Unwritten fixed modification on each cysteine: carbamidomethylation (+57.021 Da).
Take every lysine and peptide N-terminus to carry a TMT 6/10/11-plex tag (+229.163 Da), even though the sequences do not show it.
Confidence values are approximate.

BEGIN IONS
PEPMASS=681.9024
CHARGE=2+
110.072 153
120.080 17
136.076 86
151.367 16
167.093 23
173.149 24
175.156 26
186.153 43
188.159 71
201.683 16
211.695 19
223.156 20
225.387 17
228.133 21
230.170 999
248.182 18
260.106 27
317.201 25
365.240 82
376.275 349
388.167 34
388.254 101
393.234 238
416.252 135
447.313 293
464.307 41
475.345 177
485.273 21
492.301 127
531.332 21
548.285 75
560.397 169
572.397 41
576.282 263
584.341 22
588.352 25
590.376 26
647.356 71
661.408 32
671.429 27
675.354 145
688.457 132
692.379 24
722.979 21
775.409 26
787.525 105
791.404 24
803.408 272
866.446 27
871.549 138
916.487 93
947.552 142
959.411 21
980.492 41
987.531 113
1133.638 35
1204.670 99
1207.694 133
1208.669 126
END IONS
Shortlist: {"WCVQIAK": "confident"}
Elemental formula: C57[13C]8H105N13[15N]2O14S
Theoretical neutral mass: 1361.7895 Da
Error: +0.5 ppm
Matched intensity: 63%
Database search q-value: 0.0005
Precursor neutral mass: 1361.790 Da
Labelled peaks: 228.133 [int. VQ]; 230.170 [tag ion]; 260.106 [int. CV]; 376.275 [y1]; 388.167 [int. CVQ]; 388.254 [a1]; 416.252 [b1]; 447.313 [y2]; 548.285 [a2]; 560.397 [y3]; 576.282 [b2]; 647.356 [a3]; 671.429 [y4-NH3]; 675.354 [b3]; 688.457 [y4]; 775.409 [a4]; 787.525 [y5]; 803.408 [b4]; 916.487 [b5]; 947.552 [y6]; 987.531 [b6]

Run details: The sample was prepared from Homo sapiens. The sample: material: lysate mix of HEK293, K-562, HepG2 cells and placenta; method: kinobeads pull-down, TMT labelled. Enzyme used for proteolysis: trypsin.